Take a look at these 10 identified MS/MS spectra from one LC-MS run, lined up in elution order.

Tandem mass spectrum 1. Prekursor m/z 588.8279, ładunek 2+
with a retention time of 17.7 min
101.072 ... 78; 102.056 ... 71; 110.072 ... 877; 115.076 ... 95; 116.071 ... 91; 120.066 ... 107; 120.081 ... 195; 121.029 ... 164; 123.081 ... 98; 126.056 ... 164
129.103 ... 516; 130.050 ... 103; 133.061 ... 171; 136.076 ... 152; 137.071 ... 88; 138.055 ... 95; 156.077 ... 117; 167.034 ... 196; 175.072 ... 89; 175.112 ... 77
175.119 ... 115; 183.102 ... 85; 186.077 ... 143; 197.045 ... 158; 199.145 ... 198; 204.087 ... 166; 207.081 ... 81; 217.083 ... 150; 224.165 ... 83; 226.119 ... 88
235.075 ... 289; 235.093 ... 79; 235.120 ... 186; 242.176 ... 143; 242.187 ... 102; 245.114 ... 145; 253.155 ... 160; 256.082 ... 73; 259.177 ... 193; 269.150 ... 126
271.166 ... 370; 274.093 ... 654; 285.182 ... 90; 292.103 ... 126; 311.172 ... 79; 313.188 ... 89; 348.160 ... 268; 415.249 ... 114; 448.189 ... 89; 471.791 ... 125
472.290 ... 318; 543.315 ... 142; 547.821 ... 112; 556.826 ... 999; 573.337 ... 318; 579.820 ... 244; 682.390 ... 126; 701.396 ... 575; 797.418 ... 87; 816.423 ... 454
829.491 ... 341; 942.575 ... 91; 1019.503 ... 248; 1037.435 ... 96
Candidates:
- M[Oxidation]SLKQTPLSR 0.99
Fragment assignments:
175.119 y1
472.290 y4
573.337 y5
701.396 y6
829.491 y7
415.249 y7(2+)
942.575 y8
471.791 y8(2+)
235.075 b2
348.160 b3
207.081 a2
556.826 precursor-CH4SO(2+)
579.820 precursor-H2O(2+)
101.072 imm Q

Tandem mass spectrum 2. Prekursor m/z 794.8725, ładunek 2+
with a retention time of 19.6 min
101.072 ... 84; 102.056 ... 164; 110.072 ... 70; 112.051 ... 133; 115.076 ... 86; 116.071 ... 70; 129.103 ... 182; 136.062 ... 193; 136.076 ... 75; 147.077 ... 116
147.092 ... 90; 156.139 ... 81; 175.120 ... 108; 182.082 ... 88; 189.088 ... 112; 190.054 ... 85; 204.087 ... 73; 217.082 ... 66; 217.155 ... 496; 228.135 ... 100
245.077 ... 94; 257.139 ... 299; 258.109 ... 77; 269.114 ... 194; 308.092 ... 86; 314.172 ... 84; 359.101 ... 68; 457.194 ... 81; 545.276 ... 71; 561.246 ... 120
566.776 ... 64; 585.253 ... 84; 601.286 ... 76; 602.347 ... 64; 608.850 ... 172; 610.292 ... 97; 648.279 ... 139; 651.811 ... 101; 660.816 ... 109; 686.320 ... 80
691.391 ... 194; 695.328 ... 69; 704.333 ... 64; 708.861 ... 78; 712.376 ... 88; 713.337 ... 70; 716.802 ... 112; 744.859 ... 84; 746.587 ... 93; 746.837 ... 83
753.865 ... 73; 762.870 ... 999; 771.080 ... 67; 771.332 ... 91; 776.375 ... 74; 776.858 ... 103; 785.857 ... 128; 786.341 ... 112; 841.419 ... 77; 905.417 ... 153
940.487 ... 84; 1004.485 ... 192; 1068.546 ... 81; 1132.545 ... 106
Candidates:
- [Acetyl]-M[Oxidation]RNTSKEVQSTSY 0.99
Fragment assignments:
182.082 y1
269.114 y2
457.194 y4
585.253 y5
190.054 b1
561.246 b4
648.279 b5
776.375 b6
905.417 b7
1004.485 b8
1132.545 b9
566.776 b9(2+)
610.292 b10(2+)
660.816 b11(2+)
704.333 b12(2+)
712.376 b6-CH4SO
841.419 b7-CH4SO
940.487 b8-CH4SO
1068.546 b9-CH4SO
601.286 b10-H2O(2+)
651.811 b11-H2O(2+)
695.328 b12-H2O(2+)
762.870 precursor-CH4SO(2+)
785.857 precursor-H2O(2+)
101.072 imm Q
102.056 imm E
136.076 imm Y

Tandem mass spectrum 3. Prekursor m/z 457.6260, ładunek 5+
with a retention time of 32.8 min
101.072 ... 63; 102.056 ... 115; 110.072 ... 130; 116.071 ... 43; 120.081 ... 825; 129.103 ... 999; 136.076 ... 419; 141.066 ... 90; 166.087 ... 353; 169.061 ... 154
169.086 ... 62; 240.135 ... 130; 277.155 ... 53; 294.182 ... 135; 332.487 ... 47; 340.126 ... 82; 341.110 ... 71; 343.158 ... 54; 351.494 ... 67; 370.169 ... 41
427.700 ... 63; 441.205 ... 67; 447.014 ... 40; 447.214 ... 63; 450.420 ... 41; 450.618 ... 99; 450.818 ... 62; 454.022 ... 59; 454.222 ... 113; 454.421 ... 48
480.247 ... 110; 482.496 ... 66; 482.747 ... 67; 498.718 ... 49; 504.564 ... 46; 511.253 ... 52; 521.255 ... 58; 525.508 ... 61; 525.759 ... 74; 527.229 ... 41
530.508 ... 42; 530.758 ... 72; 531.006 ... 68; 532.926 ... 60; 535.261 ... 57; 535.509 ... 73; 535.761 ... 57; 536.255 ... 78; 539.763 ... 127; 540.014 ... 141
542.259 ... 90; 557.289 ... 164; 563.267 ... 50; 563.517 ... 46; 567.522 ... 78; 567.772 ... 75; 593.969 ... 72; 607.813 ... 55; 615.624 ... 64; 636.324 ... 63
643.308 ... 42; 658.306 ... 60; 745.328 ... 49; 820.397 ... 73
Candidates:
- QGGDFTRHNGTGGRSIYGEKF 0.90
Fragment assignments:
166.087 y1
294.182 y2
480.247 y4
643.308 y5
557.289 y10(2+)
607.813 y11(2+)
636.324 y12(2+)
593.969 y16(3+)
277.155 y2-NH3
169.061 b2-NH3
340.126 b4-H2O
341.110 b4-NH3
745.328 b7-NH3
441.205 b8-H2O(2+)
498.718 b9-NH3(2+)
527.229 b10-NH3(2+)
101.072 a1
454.022 precursor-H2O(5+)
454.222 precursor-NH3(5+)
102.056 imm E
110.072 imm H
120.081 imm F
136.076 imm Y
454.421 precursor-NH3(5+) 13C

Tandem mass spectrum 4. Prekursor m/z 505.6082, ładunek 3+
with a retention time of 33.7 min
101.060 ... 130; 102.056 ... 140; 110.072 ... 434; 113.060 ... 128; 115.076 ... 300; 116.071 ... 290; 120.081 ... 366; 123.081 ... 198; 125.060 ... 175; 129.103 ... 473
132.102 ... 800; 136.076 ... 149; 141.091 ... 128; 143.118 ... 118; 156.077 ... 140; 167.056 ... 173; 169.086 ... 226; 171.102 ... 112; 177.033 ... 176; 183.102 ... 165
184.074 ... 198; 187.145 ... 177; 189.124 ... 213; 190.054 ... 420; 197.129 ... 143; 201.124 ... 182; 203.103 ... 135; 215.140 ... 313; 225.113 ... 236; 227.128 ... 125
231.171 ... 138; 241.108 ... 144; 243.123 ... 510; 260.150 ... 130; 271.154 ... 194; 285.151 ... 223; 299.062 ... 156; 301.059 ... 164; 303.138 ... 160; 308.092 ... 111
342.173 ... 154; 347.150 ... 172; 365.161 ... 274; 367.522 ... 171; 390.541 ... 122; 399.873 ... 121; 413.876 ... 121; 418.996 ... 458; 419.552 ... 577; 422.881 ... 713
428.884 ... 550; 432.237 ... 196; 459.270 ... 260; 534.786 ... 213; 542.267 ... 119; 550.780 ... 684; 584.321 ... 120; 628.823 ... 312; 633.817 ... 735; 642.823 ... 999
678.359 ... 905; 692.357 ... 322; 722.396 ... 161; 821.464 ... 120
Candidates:
- RFAGHNFRNPSVL 0.99
Fragment assignments:
132.102 y1
231.171 y2
432.237 b4
285.151 b5(2+)
342.173 b6(2+)
550.780 b9(2+)
642.823 b11(2+)
692.357 b12(2+)
542.267 b9-NH3(2+)
633.817 b11-H2O(2+)
110.072 imm H
120.081 imm F

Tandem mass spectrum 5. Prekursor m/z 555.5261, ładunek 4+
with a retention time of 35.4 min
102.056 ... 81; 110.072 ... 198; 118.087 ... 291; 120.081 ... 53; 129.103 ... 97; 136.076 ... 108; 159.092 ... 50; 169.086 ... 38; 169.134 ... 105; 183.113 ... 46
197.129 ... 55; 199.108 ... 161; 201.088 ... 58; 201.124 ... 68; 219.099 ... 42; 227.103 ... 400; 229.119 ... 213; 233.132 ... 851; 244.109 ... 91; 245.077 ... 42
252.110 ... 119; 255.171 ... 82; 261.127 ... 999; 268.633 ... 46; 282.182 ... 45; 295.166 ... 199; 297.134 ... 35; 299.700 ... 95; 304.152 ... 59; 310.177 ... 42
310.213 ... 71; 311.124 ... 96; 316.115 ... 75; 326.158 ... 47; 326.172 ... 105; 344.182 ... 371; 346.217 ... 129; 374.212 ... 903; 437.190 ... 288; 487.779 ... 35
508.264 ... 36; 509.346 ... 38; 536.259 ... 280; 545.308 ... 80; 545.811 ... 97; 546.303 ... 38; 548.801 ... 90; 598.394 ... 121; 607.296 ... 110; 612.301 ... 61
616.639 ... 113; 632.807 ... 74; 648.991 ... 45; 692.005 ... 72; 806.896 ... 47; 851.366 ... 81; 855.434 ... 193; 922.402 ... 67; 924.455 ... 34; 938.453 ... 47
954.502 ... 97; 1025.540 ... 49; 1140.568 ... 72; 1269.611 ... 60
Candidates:
- HNGQVAEDAVSRPKDDGVPEV 0.90
Fragment assignments:
118.087 y1
344.182 y3
806.896 y15(2+)
252.110 b2
437.190 b4
219.099 b4(2+)
536.259 b5
268.633 b5(2+)
607.296 b6
304.152 b6(2+)
851.366 b8
922.402 b9
632.807 b12(2+)
938.453 b18(2+)
229.119 y2-H2O
326.172 y3-H2O
508.264 a5
316.115 internal AED
612.301 internal PKDDGV
102.056 imm E
110.072 imm H

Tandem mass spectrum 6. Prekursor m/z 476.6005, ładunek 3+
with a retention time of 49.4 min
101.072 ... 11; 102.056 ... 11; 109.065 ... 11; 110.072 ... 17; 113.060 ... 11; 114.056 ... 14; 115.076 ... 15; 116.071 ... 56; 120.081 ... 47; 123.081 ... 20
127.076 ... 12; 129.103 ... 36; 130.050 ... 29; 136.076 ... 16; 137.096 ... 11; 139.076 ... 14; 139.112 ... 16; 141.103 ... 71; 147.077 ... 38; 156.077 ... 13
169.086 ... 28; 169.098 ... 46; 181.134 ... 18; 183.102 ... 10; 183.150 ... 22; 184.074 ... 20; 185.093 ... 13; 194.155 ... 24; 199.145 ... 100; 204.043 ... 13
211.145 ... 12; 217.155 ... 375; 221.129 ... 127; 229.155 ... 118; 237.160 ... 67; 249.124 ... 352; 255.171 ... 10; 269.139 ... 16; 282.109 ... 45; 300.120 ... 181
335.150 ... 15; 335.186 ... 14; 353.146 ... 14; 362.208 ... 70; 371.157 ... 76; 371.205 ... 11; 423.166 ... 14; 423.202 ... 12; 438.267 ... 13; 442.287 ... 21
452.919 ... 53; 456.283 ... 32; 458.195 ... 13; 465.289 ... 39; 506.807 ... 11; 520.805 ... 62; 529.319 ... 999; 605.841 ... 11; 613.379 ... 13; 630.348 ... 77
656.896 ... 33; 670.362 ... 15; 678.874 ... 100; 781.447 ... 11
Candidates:
- APSDPRLRQFLQ 0.90
Fragment assignments:
147.077 y1
529.319 y8(2+)
630.348 y10(2+)
678.874 y11(2+)
452.919 y11(3+)
169.098 b2
371.157 b4
130.050 y1-NH3
520.805 y8-NH3(2+)
670.362 y11-NH3(2+)
353.146 b4-H2O
141.103 a2
185.093 internal PS
282.109 internal PSD-H2O
300.120 internal PSD
101.072 imm Q
120.081 imm F

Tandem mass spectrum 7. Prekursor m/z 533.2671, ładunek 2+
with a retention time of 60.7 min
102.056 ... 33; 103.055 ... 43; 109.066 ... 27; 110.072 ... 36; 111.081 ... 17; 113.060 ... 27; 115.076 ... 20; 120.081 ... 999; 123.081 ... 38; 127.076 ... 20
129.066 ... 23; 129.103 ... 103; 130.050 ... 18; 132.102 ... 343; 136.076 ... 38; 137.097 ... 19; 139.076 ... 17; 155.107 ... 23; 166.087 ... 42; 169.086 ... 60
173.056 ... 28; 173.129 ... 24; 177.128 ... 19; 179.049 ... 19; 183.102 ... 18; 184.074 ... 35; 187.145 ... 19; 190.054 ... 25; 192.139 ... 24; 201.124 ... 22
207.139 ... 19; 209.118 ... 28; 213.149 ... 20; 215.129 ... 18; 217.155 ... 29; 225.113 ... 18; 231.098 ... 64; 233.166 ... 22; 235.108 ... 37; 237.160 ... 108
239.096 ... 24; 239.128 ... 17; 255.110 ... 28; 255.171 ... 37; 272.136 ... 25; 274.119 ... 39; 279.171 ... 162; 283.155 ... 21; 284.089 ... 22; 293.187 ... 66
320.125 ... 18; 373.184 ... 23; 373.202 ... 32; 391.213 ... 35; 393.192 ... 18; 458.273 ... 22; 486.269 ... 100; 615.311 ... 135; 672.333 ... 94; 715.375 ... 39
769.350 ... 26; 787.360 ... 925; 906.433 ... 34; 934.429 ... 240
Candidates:
- DRTIEGDFL 0.99
Fragment assignments:
132.102 y1
279.171 y2
272.136 b2
373.184 b3
486.269 b4
615.311 b5
672.333 b6
787.360 b7
934.429 b8
255.110 b2-NH3
769.350 b7-H2O
458.273 a4
906.433 a8
173.056 internal GD
320.125 internal GDF
102.056 imm E
120.081 imm F

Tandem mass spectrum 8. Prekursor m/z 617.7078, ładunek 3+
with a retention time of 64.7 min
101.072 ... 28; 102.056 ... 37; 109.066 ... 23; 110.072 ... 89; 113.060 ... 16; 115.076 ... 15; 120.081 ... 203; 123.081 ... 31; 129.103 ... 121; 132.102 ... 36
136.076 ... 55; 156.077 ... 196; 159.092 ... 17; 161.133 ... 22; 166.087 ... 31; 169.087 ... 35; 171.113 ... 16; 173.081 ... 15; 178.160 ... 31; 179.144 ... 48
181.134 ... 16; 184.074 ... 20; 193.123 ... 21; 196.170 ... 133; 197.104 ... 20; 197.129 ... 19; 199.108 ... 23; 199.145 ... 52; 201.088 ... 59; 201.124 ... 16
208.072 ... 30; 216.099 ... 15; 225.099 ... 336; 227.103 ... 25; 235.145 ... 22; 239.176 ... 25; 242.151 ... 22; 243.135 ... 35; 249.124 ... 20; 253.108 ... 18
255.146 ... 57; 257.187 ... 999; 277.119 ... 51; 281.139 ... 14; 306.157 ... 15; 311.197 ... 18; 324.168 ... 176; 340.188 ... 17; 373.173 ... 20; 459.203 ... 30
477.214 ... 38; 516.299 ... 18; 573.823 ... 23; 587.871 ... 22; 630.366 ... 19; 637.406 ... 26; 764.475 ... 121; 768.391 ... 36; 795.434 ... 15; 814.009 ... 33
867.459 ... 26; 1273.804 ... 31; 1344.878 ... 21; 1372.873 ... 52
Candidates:
- SHVPTLQVLRPGLVVVH 0.90
Fragment assignments:
156.077 y1
255.146 y2
764.475 y14(2+)
814.009 y15(2+)
225.099 b2
324.168 b3
306.157 b3-H2O
197.104 a2
101.072 imm Q
110.072 imm H

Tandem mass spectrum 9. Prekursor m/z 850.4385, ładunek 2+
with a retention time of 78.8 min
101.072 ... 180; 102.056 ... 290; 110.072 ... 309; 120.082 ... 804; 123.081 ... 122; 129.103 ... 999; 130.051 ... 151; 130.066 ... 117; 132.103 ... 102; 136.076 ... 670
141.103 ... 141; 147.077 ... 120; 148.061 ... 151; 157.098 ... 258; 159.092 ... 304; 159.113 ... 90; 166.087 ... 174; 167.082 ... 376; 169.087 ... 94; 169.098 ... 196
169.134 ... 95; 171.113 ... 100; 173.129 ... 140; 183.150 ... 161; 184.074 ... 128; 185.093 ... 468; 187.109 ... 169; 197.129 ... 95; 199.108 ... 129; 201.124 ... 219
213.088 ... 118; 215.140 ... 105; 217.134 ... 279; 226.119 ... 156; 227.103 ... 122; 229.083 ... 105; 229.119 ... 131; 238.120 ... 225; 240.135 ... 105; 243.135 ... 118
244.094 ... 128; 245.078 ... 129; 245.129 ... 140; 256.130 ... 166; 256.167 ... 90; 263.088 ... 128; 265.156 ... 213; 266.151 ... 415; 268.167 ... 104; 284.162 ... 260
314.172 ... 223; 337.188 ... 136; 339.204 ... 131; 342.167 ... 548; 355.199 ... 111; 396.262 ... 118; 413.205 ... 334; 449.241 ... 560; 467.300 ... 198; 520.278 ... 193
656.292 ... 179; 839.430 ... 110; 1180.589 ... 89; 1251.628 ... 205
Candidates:
- [Acetyl]-ADLANEEKPAVAPSVF 0.99
Fragment assignments:
166.087 y1
265.156 y2
449.241 y4
520.278 y5
229.083 b2
342.167 b3
413.205 b4
656.292 b6
1180.589 b11
1251.628 b12
314.172 a3
238.120 internal APS-H2O
256.130 internal APS
266.151 internal PSV-H2O
268.167 internal PAV
284.162 internal PSV
337.188 internal EKP-H2O
339.204 internal PAVA
355.199 internal EKP
396.262 internal KPAV
102.056 imm E
120.082 imm F

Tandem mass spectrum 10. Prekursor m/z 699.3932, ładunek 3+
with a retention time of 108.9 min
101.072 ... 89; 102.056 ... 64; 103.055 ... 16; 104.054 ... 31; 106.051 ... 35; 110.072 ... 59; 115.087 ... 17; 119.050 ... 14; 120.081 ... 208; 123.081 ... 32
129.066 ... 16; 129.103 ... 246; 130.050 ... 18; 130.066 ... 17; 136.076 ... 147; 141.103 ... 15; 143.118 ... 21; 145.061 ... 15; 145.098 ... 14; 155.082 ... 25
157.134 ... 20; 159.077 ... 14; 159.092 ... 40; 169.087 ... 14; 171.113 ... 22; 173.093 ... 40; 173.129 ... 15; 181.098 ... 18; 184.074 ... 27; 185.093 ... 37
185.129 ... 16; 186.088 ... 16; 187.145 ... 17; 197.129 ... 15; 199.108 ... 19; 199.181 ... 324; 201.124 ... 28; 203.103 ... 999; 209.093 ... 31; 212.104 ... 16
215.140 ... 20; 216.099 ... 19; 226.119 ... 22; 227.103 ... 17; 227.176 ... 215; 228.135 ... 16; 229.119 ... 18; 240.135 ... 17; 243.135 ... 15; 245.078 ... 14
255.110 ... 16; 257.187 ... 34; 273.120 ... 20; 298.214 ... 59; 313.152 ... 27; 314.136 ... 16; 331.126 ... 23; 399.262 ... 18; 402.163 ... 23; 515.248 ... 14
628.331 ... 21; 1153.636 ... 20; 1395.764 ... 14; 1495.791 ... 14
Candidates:
- LIATGGDINAAIERLLGSQPS 0.90
Fragment assignments:
106.051 y1
203.103 y2
227.176 b2
298.214 b3
399.262 b4
628.331 b7
1395.764 b14
185.093 y2-H2O
313.152 y3-H2O
314.136 y3-NH3
199.181 a2
143.118 internal LG-CO
145.061 internal GS
145.098 internal AT-CO
155.082 internal AT-H2O
157.134 internal IA-CO
159.077 internal TG
171.113 internal LG
173.093 internal AT
185.129 internal IA
186.088 internal NA
201.124 internal DI-CO
215.140 internal IE-CO
216.099 internal SQ
226.119 internal QP
228.135 internal IN
229.119 internal DI
243.135 internal IE
255.110 internal GSQ-H2O
273.120 internal GSQ
331.126 internal TGGD
101.072 imm Q
102.056 imm E

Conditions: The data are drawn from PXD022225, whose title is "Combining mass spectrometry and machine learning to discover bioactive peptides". This sample is of Mus musculus origin. Recorded for this sample: material: brain; strain: C57BL/KS; genotype: Lepr db/+; health: lean control; time: age 15 weeks. The peptides were analyzed without enzymatic digestion. Fragmentation mode: HCD.